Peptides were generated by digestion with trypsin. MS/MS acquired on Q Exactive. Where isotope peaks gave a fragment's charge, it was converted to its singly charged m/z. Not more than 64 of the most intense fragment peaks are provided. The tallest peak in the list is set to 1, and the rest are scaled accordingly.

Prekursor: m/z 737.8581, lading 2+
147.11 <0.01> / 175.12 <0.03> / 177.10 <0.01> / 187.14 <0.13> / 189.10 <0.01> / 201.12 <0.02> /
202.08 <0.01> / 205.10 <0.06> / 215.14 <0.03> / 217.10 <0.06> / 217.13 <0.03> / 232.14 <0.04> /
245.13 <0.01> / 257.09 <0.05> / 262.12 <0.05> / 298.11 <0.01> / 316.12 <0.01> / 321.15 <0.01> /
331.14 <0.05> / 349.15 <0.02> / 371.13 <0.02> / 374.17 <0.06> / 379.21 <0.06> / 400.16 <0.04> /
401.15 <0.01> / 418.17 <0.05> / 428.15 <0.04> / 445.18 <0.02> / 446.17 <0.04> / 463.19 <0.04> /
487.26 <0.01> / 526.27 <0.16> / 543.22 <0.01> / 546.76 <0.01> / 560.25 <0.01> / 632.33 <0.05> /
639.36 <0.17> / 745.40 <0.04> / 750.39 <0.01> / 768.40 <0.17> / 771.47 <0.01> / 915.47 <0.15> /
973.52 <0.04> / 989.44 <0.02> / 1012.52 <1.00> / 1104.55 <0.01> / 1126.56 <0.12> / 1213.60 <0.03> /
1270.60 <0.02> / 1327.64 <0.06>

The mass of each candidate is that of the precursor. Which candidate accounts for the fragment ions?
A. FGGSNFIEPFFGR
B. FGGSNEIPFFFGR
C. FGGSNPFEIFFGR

Candidate C: FGGSNPFEIFFGR. Matched ions (b and y): 13 for A, 13 for B and 16 for C.

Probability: 0.99
Ion assignments: y8+ at 1012.52, y5+ at 639.36, y6+ at 768.40, y4+ at 526.27, y7+ at 915.47, y9+ at 1126.56, y12+ at 1327.64, y3+ at 379.21, internal-PFE at 374.17, b2+ at 205.10, b3+ at 262.12, b4-H2O+ at 331.14, b5-NH3+ at 446.17, y2+ at 232.14, b5+ at 463.19, y1+ at 175.12, y10+ at 1213.60, internal-PF-CO at 217.13, b4+ at 349.15, b5-H2O+ at 445.18, a4+ at 321.15, y6-H2O+ at 750.39, internal-PF at 245.13, internal-GGSN at 316.12, internal-SN at 202.08, b6+ at 560.25, b6-NH3+ at 543.22, a2+ at 177.10